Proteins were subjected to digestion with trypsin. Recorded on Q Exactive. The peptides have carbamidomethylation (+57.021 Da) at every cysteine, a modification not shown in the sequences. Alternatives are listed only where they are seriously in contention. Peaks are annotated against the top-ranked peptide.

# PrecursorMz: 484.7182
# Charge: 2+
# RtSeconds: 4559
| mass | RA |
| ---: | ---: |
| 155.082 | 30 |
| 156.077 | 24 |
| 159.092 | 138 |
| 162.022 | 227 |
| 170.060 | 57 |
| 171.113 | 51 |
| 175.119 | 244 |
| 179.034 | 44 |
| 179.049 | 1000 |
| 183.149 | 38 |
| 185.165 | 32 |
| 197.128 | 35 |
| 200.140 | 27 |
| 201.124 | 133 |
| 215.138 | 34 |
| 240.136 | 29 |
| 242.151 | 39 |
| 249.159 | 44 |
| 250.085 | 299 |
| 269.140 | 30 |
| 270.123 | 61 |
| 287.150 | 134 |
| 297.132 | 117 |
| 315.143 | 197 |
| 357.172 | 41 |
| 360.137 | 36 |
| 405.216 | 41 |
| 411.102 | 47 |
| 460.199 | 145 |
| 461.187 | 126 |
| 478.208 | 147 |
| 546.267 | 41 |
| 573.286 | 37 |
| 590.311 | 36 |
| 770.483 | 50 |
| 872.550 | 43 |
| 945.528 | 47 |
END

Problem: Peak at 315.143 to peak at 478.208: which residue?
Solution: Here the gap is 163.065, a match for tyrosine (Y) with its residue mass of 163.063.

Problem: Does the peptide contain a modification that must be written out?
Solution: Modifications to report: none.

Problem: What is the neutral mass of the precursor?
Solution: 967.422 Da, from (m/z − 1.00728) × 2.

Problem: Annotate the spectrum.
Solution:
y1 179.049
y2 250.085
b2 315.143
b3 478.208
b2-18 297.132
b3-18 460.199
b3-17 461.187
b4-18 573.286
a2 287.150
internal-IQ 242.151
internal-YIQ 405.216
imm. W 159.092

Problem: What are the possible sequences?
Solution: QWYIQAC, 90%

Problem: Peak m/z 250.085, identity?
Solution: m/z 250.085 is assigned as y2, that is, the last 2 residues (AC), charge 1+.

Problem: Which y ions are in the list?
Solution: y1 and y2.

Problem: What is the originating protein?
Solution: ADP-ribosylation factor (Arf1, B7FR50, Phaeodactylum tricornutum), residues 154 to 160 (not unique: other genes encoding it, 9).

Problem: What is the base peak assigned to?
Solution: mz=179.049; ion=y1; description=the last residue (C), charge 1+